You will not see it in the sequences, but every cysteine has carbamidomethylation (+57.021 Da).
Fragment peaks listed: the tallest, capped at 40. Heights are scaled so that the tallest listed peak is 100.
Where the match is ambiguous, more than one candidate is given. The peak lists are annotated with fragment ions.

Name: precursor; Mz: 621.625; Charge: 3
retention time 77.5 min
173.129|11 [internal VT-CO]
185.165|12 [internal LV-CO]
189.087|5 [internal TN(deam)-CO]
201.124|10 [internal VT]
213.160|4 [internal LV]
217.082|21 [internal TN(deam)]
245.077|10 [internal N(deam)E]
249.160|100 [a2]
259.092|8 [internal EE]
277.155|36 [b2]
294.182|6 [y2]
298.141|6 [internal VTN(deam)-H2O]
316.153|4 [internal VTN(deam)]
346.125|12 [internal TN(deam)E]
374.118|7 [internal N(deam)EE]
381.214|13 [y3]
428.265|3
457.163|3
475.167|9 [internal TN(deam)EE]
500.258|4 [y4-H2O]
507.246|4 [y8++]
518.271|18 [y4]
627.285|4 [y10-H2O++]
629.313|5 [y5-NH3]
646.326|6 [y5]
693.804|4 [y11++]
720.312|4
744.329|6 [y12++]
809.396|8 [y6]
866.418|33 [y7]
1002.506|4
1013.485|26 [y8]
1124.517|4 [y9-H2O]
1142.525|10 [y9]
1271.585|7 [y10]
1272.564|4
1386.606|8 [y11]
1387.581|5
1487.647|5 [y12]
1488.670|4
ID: YLVTN(deam)EEFGYQHSFK, fairly confident, 95%
Theoretical neutral mass: 1861.8523 Da; Backbone bonds with an ion: 12 of 14; Precursor neutral mass: 1861.853 Da; Order not shown by the fragments: Y1-L2, F14-K15

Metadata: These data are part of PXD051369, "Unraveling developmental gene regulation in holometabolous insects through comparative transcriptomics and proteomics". Species of origin: Bombyx mori. Experimental condition: material: whole animal; time: egg, freshly laid (white); stage: egg. The digest was prepared with trypsin. Data were collected with HCD fragmentation on Orbitrap Exploris 480.